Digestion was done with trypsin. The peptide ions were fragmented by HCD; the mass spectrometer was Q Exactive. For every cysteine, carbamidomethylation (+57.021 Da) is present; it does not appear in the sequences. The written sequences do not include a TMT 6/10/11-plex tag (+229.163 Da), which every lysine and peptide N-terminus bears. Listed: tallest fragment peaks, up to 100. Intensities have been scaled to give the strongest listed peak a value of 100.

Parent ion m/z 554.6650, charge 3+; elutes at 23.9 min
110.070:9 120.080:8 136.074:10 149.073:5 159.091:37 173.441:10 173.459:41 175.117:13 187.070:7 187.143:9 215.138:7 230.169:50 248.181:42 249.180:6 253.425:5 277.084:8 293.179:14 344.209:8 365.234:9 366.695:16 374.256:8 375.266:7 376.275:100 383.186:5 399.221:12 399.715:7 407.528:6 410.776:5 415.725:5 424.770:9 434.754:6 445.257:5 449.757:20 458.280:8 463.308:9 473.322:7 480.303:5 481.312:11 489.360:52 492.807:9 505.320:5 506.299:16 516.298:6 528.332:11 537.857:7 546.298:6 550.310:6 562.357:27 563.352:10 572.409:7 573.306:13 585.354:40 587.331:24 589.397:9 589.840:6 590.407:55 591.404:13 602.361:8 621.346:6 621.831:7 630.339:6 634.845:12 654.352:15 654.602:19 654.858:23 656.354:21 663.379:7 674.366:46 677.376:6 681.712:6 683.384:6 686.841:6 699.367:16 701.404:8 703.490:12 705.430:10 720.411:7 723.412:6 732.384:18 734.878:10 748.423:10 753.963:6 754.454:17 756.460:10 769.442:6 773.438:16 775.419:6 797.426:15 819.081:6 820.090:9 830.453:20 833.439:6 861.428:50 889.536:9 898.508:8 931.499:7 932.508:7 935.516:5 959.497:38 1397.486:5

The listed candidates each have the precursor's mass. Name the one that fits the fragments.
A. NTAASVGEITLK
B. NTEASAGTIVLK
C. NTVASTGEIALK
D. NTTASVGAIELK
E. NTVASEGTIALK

The answer is NTAASVGEITLK, option A.

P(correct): 99%
Fragment assignments: 230.169 (intact tag), 344.209 (b(1)), 376.275 (y(1)), 399.221 (internal VGEI), 445.257 (b(2)), 489.360 (y(2)), 516.298 (b(3)), 587.331 (b(4)), 590.407 (y(3)), 656.354 (b(5)-H2O), 674.366 (b(5)), 703.490 (y(4)), 773.438 (b(6)), 830.453 (b(7)), 931.499 (a(8)), 932.508 (a(8)+i), 959.497 (b(8))